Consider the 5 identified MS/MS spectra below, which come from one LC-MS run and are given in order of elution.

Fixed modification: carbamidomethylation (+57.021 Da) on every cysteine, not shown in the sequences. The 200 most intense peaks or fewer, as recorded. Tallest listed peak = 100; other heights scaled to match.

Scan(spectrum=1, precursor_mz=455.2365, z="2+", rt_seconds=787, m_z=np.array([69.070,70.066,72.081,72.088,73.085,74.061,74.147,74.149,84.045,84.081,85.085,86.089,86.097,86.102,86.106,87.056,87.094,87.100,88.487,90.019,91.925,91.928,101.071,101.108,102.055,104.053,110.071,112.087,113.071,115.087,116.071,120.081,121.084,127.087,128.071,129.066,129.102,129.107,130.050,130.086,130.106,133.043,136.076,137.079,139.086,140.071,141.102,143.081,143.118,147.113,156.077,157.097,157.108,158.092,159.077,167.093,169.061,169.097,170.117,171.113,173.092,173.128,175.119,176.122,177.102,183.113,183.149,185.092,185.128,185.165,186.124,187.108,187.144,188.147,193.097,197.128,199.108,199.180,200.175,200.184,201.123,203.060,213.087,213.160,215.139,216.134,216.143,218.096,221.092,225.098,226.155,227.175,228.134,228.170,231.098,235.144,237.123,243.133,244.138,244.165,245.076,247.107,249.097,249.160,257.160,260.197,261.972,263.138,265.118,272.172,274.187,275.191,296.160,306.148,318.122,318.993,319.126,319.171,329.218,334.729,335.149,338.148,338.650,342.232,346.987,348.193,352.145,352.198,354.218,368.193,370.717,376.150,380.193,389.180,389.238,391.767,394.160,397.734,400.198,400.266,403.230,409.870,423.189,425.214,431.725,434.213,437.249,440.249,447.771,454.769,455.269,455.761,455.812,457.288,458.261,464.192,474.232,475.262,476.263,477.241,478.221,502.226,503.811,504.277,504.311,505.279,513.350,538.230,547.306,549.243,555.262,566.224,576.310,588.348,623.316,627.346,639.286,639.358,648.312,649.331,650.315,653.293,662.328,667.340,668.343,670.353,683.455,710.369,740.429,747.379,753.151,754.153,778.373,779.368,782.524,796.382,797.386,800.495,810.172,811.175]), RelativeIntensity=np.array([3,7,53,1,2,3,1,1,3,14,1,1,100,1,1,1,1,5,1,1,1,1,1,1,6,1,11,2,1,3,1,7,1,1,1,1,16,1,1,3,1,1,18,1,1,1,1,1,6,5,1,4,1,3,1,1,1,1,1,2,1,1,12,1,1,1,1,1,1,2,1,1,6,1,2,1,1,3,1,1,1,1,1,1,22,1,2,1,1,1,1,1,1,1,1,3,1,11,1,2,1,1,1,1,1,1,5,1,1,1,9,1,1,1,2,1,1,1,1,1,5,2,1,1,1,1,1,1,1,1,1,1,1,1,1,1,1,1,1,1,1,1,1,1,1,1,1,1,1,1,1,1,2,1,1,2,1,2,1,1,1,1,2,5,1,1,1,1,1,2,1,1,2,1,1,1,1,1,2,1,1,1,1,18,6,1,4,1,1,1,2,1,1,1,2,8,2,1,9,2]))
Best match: IEYTEVR
Probability correct: 99%
Modifications: none; Theoretical neutral mass: 908.4603 Da; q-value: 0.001; Organism: Acetivibrio thermocellus
Annotated peaks: 72.08 = imm(V), 73.09 = imm(V) 13C, 74.06 = imm(T), 84.05 = imm(E-H2O), 86.10 = imm(L/I), 102.06 = imm(E), 112.09 = imm(R-NH3), 136.08 = imm(Y), 137.08 = imm(Y) 13C, 157.11 = y_1-H2O, 158.09 = y_1-NH3, 175.12 = y_1, 176.12 = y_1 13C, 213.09 = internal-TE-H2O, 215.14 = a_2, 216.14 = a_2 13C, 231.10 = internal-TE, 237.12 = internal-YT-CO, 243.13 = b_2, 244.14 = b_2 13C, 247.11 = internal-YT-H2O, 257.16 = y_2-NH3, 265.12 = internal-YT, 274.19 = y_2, 275.19 = y_2 13C, 376.15 = internal-EYT-H2O, 394.16 = internal-EYT, 403.23 = y_3, 504.28 = y_4, 505.28 = y_4 13C, 649.33 = y_5-H2O, 650.32 = y_5-NH3, 667.34 = y_5, 668.34 = y_5 13C, 778.37 = y_6-H2O, 796.38 = y_6, 797.39 = y_6 13C

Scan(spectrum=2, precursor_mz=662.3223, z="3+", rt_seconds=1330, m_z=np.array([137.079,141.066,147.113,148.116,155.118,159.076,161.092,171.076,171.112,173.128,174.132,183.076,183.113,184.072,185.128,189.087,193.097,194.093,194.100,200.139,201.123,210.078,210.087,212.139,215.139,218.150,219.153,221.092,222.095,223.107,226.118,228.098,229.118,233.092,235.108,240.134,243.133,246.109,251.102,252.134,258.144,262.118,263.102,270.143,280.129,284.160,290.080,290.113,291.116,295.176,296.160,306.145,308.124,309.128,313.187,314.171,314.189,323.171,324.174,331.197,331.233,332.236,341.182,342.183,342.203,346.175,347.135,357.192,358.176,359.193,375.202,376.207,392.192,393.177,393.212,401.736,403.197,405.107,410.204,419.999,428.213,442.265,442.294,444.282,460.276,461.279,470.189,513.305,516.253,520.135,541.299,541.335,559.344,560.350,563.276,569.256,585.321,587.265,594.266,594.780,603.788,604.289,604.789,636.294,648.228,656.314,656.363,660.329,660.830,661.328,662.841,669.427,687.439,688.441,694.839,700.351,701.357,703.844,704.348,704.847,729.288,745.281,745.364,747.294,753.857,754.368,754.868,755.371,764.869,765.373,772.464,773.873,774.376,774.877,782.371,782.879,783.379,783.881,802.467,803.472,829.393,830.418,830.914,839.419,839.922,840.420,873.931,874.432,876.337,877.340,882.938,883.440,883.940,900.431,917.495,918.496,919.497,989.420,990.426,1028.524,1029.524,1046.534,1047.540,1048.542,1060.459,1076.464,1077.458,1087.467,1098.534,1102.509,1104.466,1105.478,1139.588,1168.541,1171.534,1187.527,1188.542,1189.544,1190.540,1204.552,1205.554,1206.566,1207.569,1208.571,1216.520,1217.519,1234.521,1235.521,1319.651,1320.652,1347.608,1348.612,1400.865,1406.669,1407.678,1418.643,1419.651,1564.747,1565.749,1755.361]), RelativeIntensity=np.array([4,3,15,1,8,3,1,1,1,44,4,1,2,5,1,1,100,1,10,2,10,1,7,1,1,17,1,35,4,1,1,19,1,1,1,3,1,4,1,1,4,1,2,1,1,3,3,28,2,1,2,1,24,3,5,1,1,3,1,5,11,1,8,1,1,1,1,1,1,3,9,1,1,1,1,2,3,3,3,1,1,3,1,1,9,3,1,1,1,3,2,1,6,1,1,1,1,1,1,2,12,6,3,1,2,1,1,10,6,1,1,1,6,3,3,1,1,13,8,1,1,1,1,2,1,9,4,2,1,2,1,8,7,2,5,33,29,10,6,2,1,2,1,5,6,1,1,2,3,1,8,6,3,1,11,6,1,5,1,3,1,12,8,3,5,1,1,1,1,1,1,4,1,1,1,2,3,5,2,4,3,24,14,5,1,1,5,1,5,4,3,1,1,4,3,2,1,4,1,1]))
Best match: GYSIGTSLCEDDKVELAK
Probability correct: 99%
Modifications: only the fixed ones; Theoretical neutral mass: 1983.9459 Da; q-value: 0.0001; Organism: Acetivibrio thermocellus
Annotated peaks: 141.07 = internal-GT-H2O, 147.11 = y_1, 148.12 = y_1 13C, 159.08 = internal-GT, 161.09 = internal-TS-CO, 171.08 = internal-TS-H2O, 171.11 = internal-IG, 185.13 = internal-LA, 189.09 = internal-TS, 193.10 = a_2, 194.10 = a_2 13C, 200.14 = y_2-H2O, 201.12 = y_2-NH3, 215.14 = internal-EL-CO, 218.15 = y_2, 219.15 = y_2 13C, 221.09 = b_2, 222.10 = b_2 13C, 223.11 = internal-YS-CO, 228.10 = internal-GTS-H2O, 229.12 = internal-VE, 233.09 = internal-YS-H2O, 240.13 = internal-SIG-H2O, 243.13 = internal-EL, 246.11 = internal-GTS, 251.10 = internal-YS, 258.14 = internal-SIG, 280.13 = a_3, 290.08 = internal-CE, 290.11 = b_3-H2O, 291.12 = b_3-H2O 13C, 296.16 = internal-ELA-H2O, 308.12 = b_3, 309.13 = b_3 13C, 314.17 = internal-ELA, 331.23 = y_3, 332.24 = y_3 13C, 342.20 = internal-VEL, 359.19 = internal-SIGT, 401.74 = y_7++, 403.20 = b_4-H2O, 405.11 = internal-CED, 442.27 = y_4-H2O, 460.28 = y_4, 461.28 = y_4 13C, 520.14 = internal-CEDD, 541.34 = y_5-H2O, 559.34 = y_5, 560.35 = y_5 13C, 594.78 = y_10-H2O++, 603.79 = y_10++, 604.29 = y_10++ 13C, 604.79 = y_10++ 13C2, 656.31 = precursor-H2O+++, 660.33 = y_11++, 660.83 = y_11++ 13C, 661.33 = y_11++ 13C2, 669.43 = y_6-H2O, 687.44 = y_6, 688.44 = y_6 13C, 694.84 = y_12-H2O++, 703.84 = y_12++, 704.35 = y_12++ 13C, 704.85 = y_12++ 13C2, 745.36 = y_13-H2O++, 754.37 = y_13++, 754.87 = y_13++ 13C, 755.37 = y_13++ 13C2, 773.87 = y_14-H2O++, 774.38 = y_14-H2O++ 13C, 774.88 = y_14-H2O++ 13C2, 782.88 = y_14++, 783.38 = y_14++ 13C, 783.88 = y_14++ 13C2, 802.47 = y_7, 803.47 = y_7 13C, 830.42 = y_15-H2O++, 830.91 = y_15-H2O++ 13C, 839.42 = y_15++, 839.92 = y_15++ 13C, 840.42 = y_15++ 13C2, 873.93 = y_16-H2O++, 874.43 = y_16-NH3++, 882.94 = y_16++, 883.44 = y_16++ 13C, 883.94 = y_16++ 13C2, 917.50 = y_8, 918.50 = y_8 13C, 919.50 = y_8 13C2, 1028.52 = y_9-H2O, 1029.52 = y_9-H2O 13C, 1046.53 = y_9, 1047.54 = y_9 13C, 1048.54 = y_9 13C2, 1189.54 = y_10-NH3, 1190.54 = y_10-NH3 13C, 1206.57 = y_10, 1207.57 = y_10 13C, 1208.57 = y_10 13C2, 1319.65 = y_11, 1320.65 = y_11 13C, 1406.67 = y_12, 1407.68 = y_12 13C, 1564.75 = y_14, 1565.75 = y_14 13C

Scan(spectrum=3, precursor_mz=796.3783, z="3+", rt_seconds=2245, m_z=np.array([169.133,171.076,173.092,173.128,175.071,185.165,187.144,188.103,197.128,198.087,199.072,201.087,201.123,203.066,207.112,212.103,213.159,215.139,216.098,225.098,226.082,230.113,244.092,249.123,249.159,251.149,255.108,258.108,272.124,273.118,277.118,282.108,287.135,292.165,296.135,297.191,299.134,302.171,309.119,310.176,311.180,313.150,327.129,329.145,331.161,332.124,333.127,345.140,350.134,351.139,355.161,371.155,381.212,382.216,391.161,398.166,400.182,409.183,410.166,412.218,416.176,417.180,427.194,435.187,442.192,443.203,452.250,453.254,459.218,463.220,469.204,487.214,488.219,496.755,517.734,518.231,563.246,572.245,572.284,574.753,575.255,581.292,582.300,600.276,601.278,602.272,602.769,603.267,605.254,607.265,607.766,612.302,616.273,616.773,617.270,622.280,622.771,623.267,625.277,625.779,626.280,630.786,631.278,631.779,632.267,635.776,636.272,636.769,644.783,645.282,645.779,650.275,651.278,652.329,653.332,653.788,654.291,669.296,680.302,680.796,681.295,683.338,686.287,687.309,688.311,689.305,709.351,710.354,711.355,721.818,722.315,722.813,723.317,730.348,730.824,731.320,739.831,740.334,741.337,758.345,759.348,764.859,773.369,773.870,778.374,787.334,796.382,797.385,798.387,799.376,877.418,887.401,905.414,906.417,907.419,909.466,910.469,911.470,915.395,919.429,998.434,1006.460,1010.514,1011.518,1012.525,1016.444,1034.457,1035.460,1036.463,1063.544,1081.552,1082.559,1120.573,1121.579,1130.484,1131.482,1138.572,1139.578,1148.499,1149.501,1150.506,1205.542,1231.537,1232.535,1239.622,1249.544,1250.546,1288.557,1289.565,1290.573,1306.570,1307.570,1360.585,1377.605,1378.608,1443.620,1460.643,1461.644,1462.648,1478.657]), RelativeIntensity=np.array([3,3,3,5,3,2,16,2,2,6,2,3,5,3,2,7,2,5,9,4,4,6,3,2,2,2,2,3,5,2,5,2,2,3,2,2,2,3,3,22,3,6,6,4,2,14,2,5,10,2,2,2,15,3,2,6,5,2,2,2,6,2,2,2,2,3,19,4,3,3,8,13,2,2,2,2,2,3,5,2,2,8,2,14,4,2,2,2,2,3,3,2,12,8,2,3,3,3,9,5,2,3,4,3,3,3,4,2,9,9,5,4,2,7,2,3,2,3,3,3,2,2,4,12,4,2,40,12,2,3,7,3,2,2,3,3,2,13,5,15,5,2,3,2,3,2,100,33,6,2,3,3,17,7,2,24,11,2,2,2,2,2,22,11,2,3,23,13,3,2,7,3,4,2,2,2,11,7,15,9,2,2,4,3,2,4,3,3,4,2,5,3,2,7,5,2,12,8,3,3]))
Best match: DSFIHSAFENTGATISGAEAAYK
Probability correct: 99%
Modifications: none; Theoretical neutral mass: 2386.1077 Da; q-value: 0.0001; Organism: Acetivibrio thermocellus
Annotated peaks: 173.09 = internal-AT, 173.13 = internal-IS-CO, 175.07 = a_2, 187.14 = internal-TI-CO, 188.10 = internal-NT-CO, 197.13 = internal-TI-H2O, 198.09 = internal-NT-H2O, 201.09 = internal-AE, 201.12 = internal-IS, 203.07 = b_2, 212.10 = internal-TGA-H2O, 215.14 = internal-TI, 216.10 = internal-NT, 225.10 = internal-HS, 226.08 = internal-EN-H2O, 230.11 = internal-TGA, 244.09 = internal-EN, 249.12 = internal-FE-CO, 251.15 = internal-IH, 255.11 = internal-NTG-H2O, 258.11 = internal-GAE, 272.12 = internal-AEA, 273.12 = internal-NTG, 277.12 = internal-FE, 292.17 = y_2-H2O, 296.14 = internal-HSA, 302.17 = internal-TIS, 310.18 = y_2, 311.18 = y_2 13C, 327.13 = internal-ENT-H2O, 329.15 = internal-GAEA, 331.16 = internal-TGAT, 332.12 = b_3-H2O, 333.13 = b_3-H2O 13C, 345.14 = internal-ENT, 350.13 = b_3, 351.14 = b_3 13C, 381.21 = y_3, 382.22 = y_3 13C, 391.16 = internal-FEN, 435.19 = internal-SAFE, 443.20 = internal-HSAF, 452.25 = y_4, 453.25 = y_4 13C, 463.22 = b_4, 496.76 = y_10-H2O++, 517.73 = b_9++, 572.28 = a_5, 574.75 = b_10++, 575.26 = b_10++ 13C, 581.29 = y_5, 582.30 = y_5 13C, 600.28 = b_5, 601.28 = b_5 13C, 616.27 = b_11-H2O++, 616.77 = b_11-H2O++ 13C, 617.27 = b_11-H2O++ 13C2, 625.28 = b_11++, 625.78 = b_11++ 13C, 626.28 = b_11++ 13C2, 644.78 = b_12-H2O++, 645.28 = b_12-H2O++ 13C, 645.78 = b_12-H2O++ 13C2, 652.33 = y_6, 653.33 = y_6 13C, 653.79 = b_12++, 654.29 = b_12++ 13C, 669.30 = b_6-H2O, 680.30 = b_13-H2O++, 687.31 = b_6, 688.31 = b_6 13C, 689.31 = b_13++, 709.35 = y_7, 710.35 = y_7 13C, 711.36 = y_7 13C2, 730.35 = a_7, 730.82 = b_14-H2O++, 731.32 = b_14-H2O++ 13C, 739.83 = b_14++, 740.33 = b_7-H2O, 741.34 = b_7-H2O 13C, 758.35 = b_7, 759.35 = b_7 13C, 778.37 = y_8-H2O, 877.42 = a_8, 887.40 = b_8-H2O, 905.41 = b_8, 906.42 = b_8 13C, 907.42 = b_8 13C2, 909.47 = y_9, 910.47 = y_9 13C, 911.47 = y_9 13C2, 1006.46 = a_9, 1010.51 = y_10, 1011.52 = y_10 13C, 1012.53 = y_10 13C2, 1016.44 = b_9-H2O, 1034.46 = b_9, 1035.46 = b_9 13C, 1036.46 = b_9 13C2, 1063.54 = y_11-H2O, 1081.55 = y_11, 1082.56 = y_11 13C, 1130.48 = b_10-H2O, 1131.48 = b_10-NH3, 1138.57 = y_12, 1139.58 = y_12 13C, 1148.50 = b_10, 1149.50 = b_10 13C, 1150.51 = b_10 13C2, 1231.54 = b_11-H2O, 1232.54 = b_11-H2O 13C, 1239.62 = y_13, 1249.54 = b_11, 1250.55 = b_11 13C, 1288.56 = b_12-H2O, 1289.57 = b_12-H2O 13C, 1290.57 = b_12-H2O 13C2, 1306.57 = b_12, 1307.57 = b_12 13C, 1360.59 = b_13-NH3, 1377.61 = b_13, 1378.61 = b_13 13C, 1460.64 = b_14-H2O, 1461.64 = b_14-H2O 13C, 1462.65 = b_14-H2O 13C2, 1478.66 = b_14

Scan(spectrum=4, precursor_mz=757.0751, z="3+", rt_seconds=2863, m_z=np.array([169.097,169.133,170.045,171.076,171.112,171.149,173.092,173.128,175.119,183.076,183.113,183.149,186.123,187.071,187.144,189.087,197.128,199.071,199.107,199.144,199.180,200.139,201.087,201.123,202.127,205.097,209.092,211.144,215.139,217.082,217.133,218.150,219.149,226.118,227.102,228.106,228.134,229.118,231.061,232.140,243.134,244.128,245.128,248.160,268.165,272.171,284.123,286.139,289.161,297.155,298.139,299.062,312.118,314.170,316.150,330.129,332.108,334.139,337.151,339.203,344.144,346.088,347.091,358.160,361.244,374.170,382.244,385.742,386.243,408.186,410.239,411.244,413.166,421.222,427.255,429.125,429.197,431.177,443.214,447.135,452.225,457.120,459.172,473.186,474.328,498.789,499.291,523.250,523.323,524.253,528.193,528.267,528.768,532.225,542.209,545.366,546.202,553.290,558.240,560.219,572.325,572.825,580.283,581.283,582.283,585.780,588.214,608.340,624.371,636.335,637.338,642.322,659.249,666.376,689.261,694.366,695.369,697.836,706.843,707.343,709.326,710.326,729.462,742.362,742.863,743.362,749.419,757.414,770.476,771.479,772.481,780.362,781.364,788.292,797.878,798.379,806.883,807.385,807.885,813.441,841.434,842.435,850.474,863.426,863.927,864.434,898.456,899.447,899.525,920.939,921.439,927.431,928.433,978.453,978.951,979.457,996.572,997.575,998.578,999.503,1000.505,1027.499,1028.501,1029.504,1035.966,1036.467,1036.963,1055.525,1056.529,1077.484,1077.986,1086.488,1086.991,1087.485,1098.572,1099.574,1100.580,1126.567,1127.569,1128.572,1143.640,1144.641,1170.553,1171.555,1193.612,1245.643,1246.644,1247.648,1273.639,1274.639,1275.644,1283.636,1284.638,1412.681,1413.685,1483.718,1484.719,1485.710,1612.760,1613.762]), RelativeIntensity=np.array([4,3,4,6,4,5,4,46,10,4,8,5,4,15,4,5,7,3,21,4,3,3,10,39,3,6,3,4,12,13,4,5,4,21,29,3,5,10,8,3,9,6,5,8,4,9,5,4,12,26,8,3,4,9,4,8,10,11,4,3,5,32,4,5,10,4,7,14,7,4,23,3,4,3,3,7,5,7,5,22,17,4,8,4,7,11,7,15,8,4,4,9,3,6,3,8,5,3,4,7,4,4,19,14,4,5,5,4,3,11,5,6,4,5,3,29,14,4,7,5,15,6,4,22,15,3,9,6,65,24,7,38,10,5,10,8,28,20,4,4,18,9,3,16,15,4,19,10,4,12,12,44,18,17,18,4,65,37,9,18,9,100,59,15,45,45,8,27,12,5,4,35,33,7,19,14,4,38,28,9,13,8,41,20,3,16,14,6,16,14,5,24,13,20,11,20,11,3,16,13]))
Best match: RFNYLFGEVFPEPQAILTK
Probability correct: 99%
Modifications: none; Theoretical neutral mass: 2268.1943 Da; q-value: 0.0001; Organism: Acetivibrio thermocellus
Annotated peaks: 248.16 = y_2, 286.14 = internal-GEV, 297.16 = internal-PQA, 334.14 = internal-FGE, 361.24 = y_3, 374.17 = internal-FPE, 385.74 = y_7++, 386.24 = y_7++ 13C, 410.24 = internal-PQAI, 411.24 = internal-PQAI 13C, 421.22 = b_6++, 474.33 = y_4, 498.79 = y_9++, 499.29 = y_9++ 13C, 523.25 = internal-PEPQA, 523.32 = internal-PQAIL, 524.25 = internal-PEPQA 13C, 545.37 = y_5, 572.33 = y_10++, 572.83 = y_10++ 13C, 624.37 = internal-PQAILT, 636.34 = internal-PEPQAI, 637.34 = internal-PEPQAI 13C, 666.38 = a_5, 694.37 = b_5, 695.37 = b_5 13C, 770.48 = y_7, 771.48 = y_7 13C, 772.48 = y_7 13C2, 813.44 = a_6, 841.43 = b_6, 842.44 = b_6 13C, 898.46 = b_7, 899.53 = y_8, 996.57 = y_9, 997.58 = y_9 13C, 998.58 = y_9 13C2, 999.50 = a_8, 1000.51 = a_8 13C, 1027.50 = b_8, 1028.50 = b_8 13C, 1029.50 = b_8 13C2, 1098.57 = a_9, 1099.57 = a_9 13C, 1100.58 = a_9 13C2, 1126.57 = b_9, 1127.57 = b_9 13C, 1128.57 = b_9 13C2, 1143.64 = y_10, 1144.64 = y_10 13C, 1245.64 = a_10, 1246.64 = a_10 13C, 1247.65 = a_10 13C2, 1273.64 = b_10, 1274.64 = b_10 13C, 1275.64 = b_10 13C2

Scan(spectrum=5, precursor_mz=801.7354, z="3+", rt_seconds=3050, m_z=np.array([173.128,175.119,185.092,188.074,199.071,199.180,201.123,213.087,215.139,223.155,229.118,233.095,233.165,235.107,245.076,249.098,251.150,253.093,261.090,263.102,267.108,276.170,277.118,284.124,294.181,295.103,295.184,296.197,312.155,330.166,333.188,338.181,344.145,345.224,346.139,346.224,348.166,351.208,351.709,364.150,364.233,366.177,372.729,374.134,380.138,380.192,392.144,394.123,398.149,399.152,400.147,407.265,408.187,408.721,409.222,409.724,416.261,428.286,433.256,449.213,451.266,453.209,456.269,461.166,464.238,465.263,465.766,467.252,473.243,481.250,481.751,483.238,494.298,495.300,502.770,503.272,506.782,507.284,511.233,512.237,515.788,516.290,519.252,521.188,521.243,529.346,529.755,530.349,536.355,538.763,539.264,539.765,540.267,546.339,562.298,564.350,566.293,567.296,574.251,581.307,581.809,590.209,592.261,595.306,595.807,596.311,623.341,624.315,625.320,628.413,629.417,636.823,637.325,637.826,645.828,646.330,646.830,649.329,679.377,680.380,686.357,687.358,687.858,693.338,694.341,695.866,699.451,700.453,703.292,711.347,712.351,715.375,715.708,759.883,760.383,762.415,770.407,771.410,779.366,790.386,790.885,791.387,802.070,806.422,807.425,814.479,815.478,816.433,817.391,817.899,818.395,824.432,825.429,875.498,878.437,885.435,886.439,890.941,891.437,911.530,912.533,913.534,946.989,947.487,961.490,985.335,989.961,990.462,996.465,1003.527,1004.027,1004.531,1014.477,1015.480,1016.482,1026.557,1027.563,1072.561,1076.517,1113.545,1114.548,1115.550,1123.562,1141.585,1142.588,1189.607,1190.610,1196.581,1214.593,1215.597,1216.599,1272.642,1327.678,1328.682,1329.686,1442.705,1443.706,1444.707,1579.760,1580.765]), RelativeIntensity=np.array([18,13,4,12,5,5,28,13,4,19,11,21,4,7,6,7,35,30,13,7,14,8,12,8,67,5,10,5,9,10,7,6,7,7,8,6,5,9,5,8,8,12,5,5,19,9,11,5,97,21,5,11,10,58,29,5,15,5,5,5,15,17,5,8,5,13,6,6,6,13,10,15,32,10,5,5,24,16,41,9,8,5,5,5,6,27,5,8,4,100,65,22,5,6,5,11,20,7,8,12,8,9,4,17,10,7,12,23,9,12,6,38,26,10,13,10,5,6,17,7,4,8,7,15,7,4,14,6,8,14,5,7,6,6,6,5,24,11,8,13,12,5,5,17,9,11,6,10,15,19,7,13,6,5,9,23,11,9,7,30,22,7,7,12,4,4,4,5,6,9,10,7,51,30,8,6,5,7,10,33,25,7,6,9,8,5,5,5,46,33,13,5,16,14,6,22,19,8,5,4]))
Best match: MEHLISLHDLTVEDFESIFK
Probability correct: 99%
Modifications: none; Theoretical neutral mass: 2402.1828 Da; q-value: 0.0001; Organism: Acetivibrio thermocellus
Annotated peaks: 173.13 = internal-IS-CO, 201.12 = internal-IS, 215.14 = internal-LT, 223.16 = internal-HL-CO, 229.12 = internal-DL, 233.10 = a_2, 235.11 = internal-DF-CO, 245.08 = internal-ED, 249.10 = internal-EH-H2O, 251.15 = internal-HL, 253.09 = internal-HD, 261.09 = b_2, 263.10 = internal-DF, 267.11 = internal-EH, 276.17 = y_2-H2O, 277.12 = internal-FE, 294.18 = y_2, 295.18 = y_2 13C, 312.16 = internal-DLT-H2O, 330.17 = internal-DLT, 338.18 = internal-SLH, 344.15 = internal-VED, 346.14 = internal-FES-H2O, 364.15 = internal-FES, 364.23 = internal-HLI, 366.18 = internal-LHD, 374.13 = internal-EDF-H2O, 380.14 = b_3-H2O, 380.19 = internal-EHL, 392.14 = internal-EDF, 398.15 = b_3, 399.15 = b_3 13C, 407.27 = y_3, 451.27 = internal-HLIS, 453.21 = internal-SLHD, 481.25 = b_8++, 481.75 = b_8++ 13C, 483.24 = a_4, 494.30 = y_4, 495.30 = y_4 13C, 511.23 = b_4, 512.24 = b_4 13C, 521.19 = internal-EDFE, 529.76 = b_9-H2O++, 538.76 = b_9++, 539.26 = b_9++ 13C, 539.77 = b_9++ 13C2, 540.27 = b_9++ 13C3, 595.31 = b_10++, 595.81 = b_10++ 13C, 596.31 = b_10++ 13C2, 623.34 = y_5, 624.32 = b_5, 625.32 = b_5 13C, 636.82 = b_11-H2O++, 637.33 = b_11-H2O++ 13C, 637.83 = b_11-H2O++ 13C2, 645.83 = b_11++, 646.33 = b_11++ 13C, 646.83 = b_11++ 13C2, 686.36 = b_12-H2O++, 693.34 = b_6-H2O, 694.34 = b_6-H2O 13C, 711.35 = b_6, 712.35 = b_6 13C, 759.88 = b_13++, 760.38 = b_13++ 13C, 770.41 = y_6, 771.41 = y_6 13C, 790.39 = y_13++, 790.89 = y_13++ 13C, 791.39 = y_13++ 13C2, 806.42 = b_7-H2O, 807.43 = b_7-H2O 13C, 817.39 = b_14++, 817.90 = b_14++ 13C, 818.40 = b_14++ 13C2, 824.43 = b_7, 825.43 = b_7 13C, 885.44 = y_7, 886.44 = y_7 13C, 946.99 = y_16++, 947.49 = y_16++ 13C, 961.49 = b_8, 989.96 = b_17-H2O++, 990.46 = b_17-H2O++ 13C, 996.47 = y_8-H2O, 1003.53 = y_17++, 1004.03 = y_17++ 13C, 1004.53 = y_17++ 13C2, 1014.48 = y_8, 1015.48 = y_8 13C, 1016.48 = y_8 13C2, 1076.52 = b_9, 1113.55 = y_9, 1114.55 = y_9 13C, 1115.55 = y_9 13C2, 1189.61 = b_10, 1190.61 = b_10 13C, 1196.58 = y_10-H2O, 1214.59 = y_10, 1215.60 = y_10 13C, 1216.60 = y_10 13C2, 1272.64 = b_11-H2O, 1327.68 = y_11, 1328.68 = y_11 13C, 1329.69 = y_11 13C2, 1442.71 = y_12, 1443.71 = y_12 13C, 1444.71 = y_12 13C2, 1579.76 = y_13, 1580.77 = y_13 13C

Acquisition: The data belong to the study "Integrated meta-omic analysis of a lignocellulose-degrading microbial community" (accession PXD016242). Sample details: organism: SEM1b microbial consortium (Ruminiclostridium thermocellum, Coprothermobacter proteolyticus, Methanothermobacter thermautotrophicus and others); material: cells from culture; medium: spruce cellulose medium; time: 13 h. Proteolysis: trypsin. The spectra come from Q Exactive, and fragmentation was by HCD.